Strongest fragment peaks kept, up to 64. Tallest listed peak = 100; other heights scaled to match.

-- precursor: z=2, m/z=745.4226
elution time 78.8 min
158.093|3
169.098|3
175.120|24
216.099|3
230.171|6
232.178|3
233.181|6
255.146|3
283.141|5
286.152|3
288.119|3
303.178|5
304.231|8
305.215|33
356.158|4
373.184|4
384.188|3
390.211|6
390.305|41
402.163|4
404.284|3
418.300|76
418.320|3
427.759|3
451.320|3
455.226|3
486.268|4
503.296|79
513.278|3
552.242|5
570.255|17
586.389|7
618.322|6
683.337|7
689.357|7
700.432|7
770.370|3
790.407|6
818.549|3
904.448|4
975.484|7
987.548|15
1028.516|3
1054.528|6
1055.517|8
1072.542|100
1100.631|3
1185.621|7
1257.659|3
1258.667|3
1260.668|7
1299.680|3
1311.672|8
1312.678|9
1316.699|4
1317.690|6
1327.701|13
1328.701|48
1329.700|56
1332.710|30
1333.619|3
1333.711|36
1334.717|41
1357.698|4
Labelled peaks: y1+ (175.120), y2+ (303.178), y3+ (390.211), y4+ (503.296), y5+ (618.322), y6+ (689.357), y7+ (790.407), y8+ (904.448), y9+ (975.484), y10+ (1072.542), b1+ (418.300), b3+ (586.389), b4+ (700.432), b7+ (987.548), b8+ (1100.631), y1-NH3+ (158.093), y2-NH3+ (286.152), y3-NH3+ (373.184), y4-NH3+ (486.268), y10-H2O+ (1054.528), y10-NH3+ (1055.517), a1+ (390.305), int. PA (169.098), int. NT (216.099), int. PAN (283.141), int. TAD (288.119), int. PANT (384.188), int. NTAD (402.163), int. PANTA (455.226), int. PANTAD (570.255), cleaved tag (305.215)
Matches:
#1 [TMTpro]-LPANTADISQR (prob. 99%)
Modified residues: a TMTpro tag on the N-terminus | Formula: C57[13C]7H109N17[15N]2O21 | Calculated monoisotopic mass: 1488.8221 Da | Precursor error: +5.7 ppm | Matched intensity: 59% | Backbone bonds with an ion: 10 of 10 | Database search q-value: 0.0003 | Residues the ladder does not order: none

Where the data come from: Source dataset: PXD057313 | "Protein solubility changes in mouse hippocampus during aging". The specimen is from Mus musculus. Digest: trypsin. Spectra from Orbitrap Exploris 480, fragmentation method HCD.